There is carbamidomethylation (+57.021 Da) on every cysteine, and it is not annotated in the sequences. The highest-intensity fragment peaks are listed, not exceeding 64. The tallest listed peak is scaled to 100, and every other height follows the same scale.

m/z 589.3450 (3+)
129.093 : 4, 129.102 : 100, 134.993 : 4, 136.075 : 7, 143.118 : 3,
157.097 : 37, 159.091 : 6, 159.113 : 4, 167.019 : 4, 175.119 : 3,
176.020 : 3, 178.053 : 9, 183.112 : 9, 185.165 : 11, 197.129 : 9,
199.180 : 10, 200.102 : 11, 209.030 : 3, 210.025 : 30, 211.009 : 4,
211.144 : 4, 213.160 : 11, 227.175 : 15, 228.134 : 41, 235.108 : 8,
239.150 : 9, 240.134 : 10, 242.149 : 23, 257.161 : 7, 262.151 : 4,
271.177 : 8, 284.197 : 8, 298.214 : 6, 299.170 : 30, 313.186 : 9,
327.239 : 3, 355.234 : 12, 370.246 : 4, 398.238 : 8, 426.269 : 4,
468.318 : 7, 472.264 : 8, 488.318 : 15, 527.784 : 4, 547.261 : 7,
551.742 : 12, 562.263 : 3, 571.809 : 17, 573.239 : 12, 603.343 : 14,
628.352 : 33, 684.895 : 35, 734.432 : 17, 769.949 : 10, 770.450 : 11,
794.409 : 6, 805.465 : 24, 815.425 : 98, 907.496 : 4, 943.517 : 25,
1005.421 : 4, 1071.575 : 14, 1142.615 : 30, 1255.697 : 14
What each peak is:
ion	m/z
a2	129.102
y7	815.425
b3	228.134
b2	157.097
y12^2+	684.895
y11^2+	628.352
y10	1142.615
b4	299.170
y8	943.517
y15^2+	805.465
int. VAA	242.149
y13^2+	734.432
y10^2+	571.809
int. IL	227.175
y4	488.318
y11	1255.697
y5	603.343
y9	1071.575
int. AAVI	355.234
y14^2+ isotope	770.450
int. VI-28	185.165
int. VI	213.160
int. AQ	200.102
int. IL-28	199.180
y14^2+	769.949
int. LAQ	313.186
int. AVI	284.197
y8^2+	472.264
b5	398.238
a4	271.177
int. QK	257.161
int. ILA	298.214
int. ILAQ	426.269
a5	370.246
y9-17^2+	527.784
y2	262.151
y1	175.119
Candidates, best first:
- GVAAVILAQKPDDLLSR	secure
Molecular formula: C78H136N22O24; Calculated monoisotopic mass: 1765.0098 Da; Precursor error: +1.9 ppm; Matched intensity: 79%; Cleavages seen: 13 of 16; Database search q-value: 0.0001; Precursor neutral mass: 1765.013 Da; Order taken from the database: G1-V2, P11-D12

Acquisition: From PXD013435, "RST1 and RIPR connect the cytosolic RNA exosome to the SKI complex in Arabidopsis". The sample was taken from Arabidopsis thaliana. Experimental condition: strain: Col-0; material: flower buds. The proteins underwent trypsin digestion. MS instrument: Q Exactive.